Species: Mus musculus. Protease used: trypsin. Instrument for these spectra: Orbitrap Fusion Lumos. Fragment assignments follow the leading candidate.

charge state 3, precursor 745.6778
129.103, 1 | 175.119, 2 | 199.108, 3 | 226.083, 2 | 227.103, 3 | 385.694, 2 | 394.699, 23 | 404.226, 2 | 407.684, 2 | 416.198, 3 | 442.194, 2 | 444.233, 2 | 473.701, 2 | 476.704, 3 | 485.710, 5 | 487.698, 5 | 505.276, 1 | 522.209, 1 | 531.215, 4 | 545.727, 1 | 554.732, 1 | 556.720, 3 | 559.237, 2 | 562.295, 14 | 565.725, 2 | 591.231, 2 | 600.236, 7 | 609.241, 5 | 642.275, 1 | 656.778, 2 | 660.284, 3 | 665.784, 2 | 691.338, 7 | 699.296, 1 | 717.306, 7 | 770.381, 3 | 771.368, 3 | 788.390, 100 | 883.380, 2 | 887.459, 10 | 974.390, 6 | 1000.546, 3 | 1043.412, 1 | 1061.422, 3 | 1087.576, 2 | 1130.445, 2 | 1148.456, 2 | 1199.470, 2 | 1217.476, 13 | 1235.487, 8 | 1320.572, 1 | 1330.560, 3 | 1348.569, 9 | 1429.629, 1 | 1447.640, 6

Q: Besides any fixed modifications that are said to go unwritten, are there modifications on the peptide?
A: Yes, this peptide carries carbamidomethylation on C9.

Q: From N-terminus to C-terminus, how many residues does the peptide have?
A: 22 amino acid residues.

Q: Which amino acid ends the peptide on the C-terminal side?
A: Residue: arginine (R).

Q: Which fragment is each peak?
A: 175.119 = y1; 404.226 = y4; 505.276 = y5; 562.295 = y6; 691.338 = y7; 788.390 = y8; 394.699 = y8²⁺; 887.459 = y9; 444.233 = y9²⁺; 1000.546 = y10; 1087.576 = y11; 559.237 = b5; 660.284 = b6; 717.306 = b7; 407.684 = b8²⁺; 974.390 = b9; 487.698 = b9²⁺; 1061.422 = b10; 531.215 = b10²⁺; 1148.456 = b11; 1235.487 = b12; 1348.569 = b13; 1447.640 = b14; 770.381 = y8-H2O; 771.368 = y8-NH3; 385.694 = y8-H2O²⁺; 642.275 = b6-H2O; 699.296 = b7-H2O; 1043.412 = b10-H2O; 522.209 = b10-H2O²⁺; 1130.445 = b11-H2O; 565.725 = b11-H2O²⁺; 1217.476 = b12-H2O; 609.241 = b12-H2O²⁺; 1330.560 = b13-H2O; 665.784 = b13-H2O²⁺; 1429.629 = b14-H2O; 1320.572 = a13; 199.108 = internal PE-CO; 227.103 = internal PE; 442.194 = internal PEGTG

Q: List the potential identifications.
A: KGDEETGPC[Carbamidomethyl]SSSLVPEGTGATR, 0.99

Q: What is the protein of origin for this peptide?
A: Lipopolysaccharide-responsive and beige-like anchor protein (Lrba, Q9ESE1), residues 942 to 963.

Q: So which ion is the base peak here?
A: The peak at m/z 788.390 is the ion y8, which here means the last 8 residues (PEGTGATR), charge 1+.

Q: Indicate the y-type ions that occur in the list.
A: y1, y4, y5, y6, y7, y8, y9, y10 and y11.

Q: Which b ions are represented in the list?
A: b5, b6, b7, b8, b9, b10, b11, b12, b13 and b14.